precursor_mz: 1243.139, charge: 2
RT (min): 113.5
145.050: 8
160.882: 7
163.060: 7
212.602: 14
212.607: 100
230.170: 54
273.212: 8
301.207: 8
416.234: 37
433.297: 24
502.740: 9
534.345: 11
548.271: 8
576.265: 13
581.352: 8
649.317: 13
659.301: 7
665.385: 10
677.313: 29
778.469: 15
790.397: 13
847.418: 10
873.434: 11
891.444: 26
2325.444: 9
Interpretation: [TMT6plex]-ADC[Carbamidomethyl]TITMADSDLLALMTGK[TMT6plex]
Probability: 99%
PTMs: a TMT 6/10/11-plex tag on the N-terminus, carbamidomethylation on C3 and a TMT 6/10/11-plex tag on K19
Chemical formula: C99[13C]8H183N23[15N]2O35S3
Bond coverage: 10 of 18
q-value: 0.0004
From protein: Sterol carrier protein 2 (Scp2, P32020)
Protein's organism: Mus musculus
Measured neutral mass: 2484.263 Da
Residues the ladder does not order: M7-A14, G18-K19
Explained peaks:
ion	m/z
whole tag	230.170
a1	273.212
b1	301.207
b2	416.234
y2	433.297
y3	534.345
a3	548.271
b3	576.265
a4	649.317
b4-18	659.301
y4	665.385
b4	677.313
y5	778.469
b5	790.397
b6-18	873.434
b6	891.444

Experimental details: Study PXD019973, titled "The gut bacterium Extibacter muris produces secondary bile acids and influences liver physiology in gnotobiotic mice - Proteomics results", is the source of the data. Organism: Mus musculus. Liver lysed in urea/CHAPS buffer, desalted, TMT-10-plex labelled; nano-UPLC (C18, 150 min gradient) on Q Exactive HF; search against mouse UniProt in ProteomeDiscoverer 2.2. Recorded for this sample: material: liver. Cleavage enzyme: trypsin. Instrument = Q Exactive HF.